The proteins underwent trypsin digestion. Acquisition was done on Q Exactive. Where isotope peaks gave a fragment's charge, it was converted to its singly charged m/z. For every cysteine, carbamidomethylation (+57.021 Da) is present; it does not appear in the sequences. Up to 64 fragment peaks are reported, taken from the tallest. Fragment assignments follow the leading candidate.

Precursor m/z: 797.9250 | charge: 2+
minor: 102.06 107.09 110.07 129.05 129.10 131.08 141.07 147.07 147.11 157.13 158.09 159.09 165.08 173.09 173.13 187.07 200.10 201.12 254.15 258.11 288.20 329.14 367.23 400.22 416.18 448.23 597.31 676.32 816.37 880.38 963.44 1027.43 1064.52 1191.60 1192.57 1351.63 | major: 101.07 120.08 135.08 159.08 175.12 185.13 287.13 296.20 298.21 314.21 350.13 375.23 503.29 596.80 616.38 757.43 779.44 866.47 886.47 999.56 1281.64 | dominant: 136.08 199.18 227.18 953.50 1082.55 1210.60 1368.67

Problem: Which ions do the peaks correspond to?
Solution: y1 = 175.12, y2 = 288.20, y3 = 375.23, y4 = 503.29, y5 = 616.38, y6 = 779.44, y7 = 866.47, y8 = 953.50, y9 = 1082.55, y10 = 1210.60, y11 = 1281.64, y12 = 1368.67, b2 = 227.18, b3 = 314.21, y1-NH3 = 158.09, y10-H2O^2 = 596.80, y12-NH3^2 = 676.32, b3-H2O = 296.20, b4-H2O = 367.23, a2 = 199.18, internal SA-CO = 131.08, internal SA-H2O = 141.07, internal SA = 159.08, internal LS-CO = 173.13, internal AQ = 200.10, internal LS = 201.12, internal QE = 258.11, internal SAQ = 287.13, internal AQE = 329.14, internal LSAQ = 400.22, internal SAQE = 416.18, Imm-Q = 101.07, Imm-E = 102.06, Imm-Y = 136.08

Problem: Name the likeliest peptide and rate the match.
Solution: LLSAQESSYLQSLR
Confidence: 99%

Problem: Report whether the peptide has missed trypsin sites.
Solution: None present.

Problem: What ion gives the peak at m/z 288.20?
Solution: The peak at m/z 288.20 belongs to y2, i.e. the last 2 residues (LR), charge 1+.

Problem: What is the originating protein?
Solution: Fibulin-7 (LOC100330861, A0A8M1RE66), residues 41 to 54.